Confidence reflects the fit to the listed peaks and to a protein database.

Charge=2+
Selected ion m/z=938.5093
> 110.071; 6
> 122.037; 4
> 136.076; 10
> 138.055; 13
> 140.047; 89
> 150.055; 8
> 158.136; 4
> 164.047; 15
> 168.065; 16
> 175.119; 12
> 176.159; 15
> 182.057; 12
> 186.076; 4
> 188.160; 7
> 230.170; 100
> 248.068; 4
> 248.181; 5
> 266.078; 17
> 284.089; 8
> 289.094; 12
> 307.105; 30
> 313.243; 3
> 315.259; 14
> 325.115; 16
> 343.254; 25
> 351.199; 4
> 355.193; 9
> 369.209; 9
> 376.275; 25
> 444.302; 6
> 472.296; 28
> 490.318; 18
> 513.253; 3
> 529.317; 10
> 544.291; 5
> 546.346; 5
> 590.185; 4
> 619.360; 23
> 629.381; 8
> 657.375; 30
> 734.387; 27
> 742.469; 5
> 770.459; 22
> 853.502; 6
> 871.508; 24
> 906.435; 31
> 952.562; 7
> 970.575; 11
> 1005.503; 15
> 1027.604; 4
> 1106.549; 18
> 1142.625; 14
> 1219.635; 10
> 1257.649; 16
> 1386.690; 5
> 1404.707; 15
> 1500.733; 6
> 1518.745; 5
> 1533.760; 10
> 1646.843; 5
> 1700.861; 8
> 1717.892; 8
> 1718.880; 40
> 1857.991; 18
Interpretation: [TMT6plex]-LEGQLTVGDDENK[TMT6plex]
Estimated confidence: confident, 99%
Theoretical neutral mass: 1874.9991 Da
Precursor error: +2.6 ppm
Explained intensity: 55%
Bond coverage: 12 of 12
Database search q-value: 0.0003
Source protein: Endonuclease/exonuclease/phosphatase family domain-containing protein 1 (NEMVEDRAFT_v1g220566, A7T0R6)
Residues: 230-242
Marked peaks: 230.170: intact tag | 906.435: y6 | 657.375: b4 | 472.296: b2 | 734.387: y4 | 376.275: y1 | 343.254: b1 | 871.508: b6 | 619.360: y3 | 770.459: b5 | 1106.549: y8 | 490.318: y2 | 1257.649: b10 | 1005.503: y7 | 1404.707: y11 | 1142.625: b9 | 315.259: a1 | 970.575: b7 | 529.317: b3 | 1219.635: y9 | 1533.760: y12 | 629.381: a4 | 952.562: b7-H2O | 444.302: a2 | 853.502: b6-H2O | 1500.733: b12 | 742.469: a5 | 1386.690: b11 | 1027.604: b8

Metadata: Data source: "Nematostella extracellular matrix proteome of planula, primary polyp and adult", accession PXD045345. Origin (species): Nematostella vectensis. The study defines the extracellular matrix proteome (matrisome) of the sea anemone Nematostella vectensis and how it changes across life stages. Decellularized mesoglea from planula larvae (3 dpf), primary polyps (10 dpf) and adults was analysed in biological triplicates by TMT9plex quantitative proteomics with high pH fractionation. Recorded for this sample: material: decellularized mesoglea (extracellular matrix). The protease used was trypsin. Instrument = Q Exactive.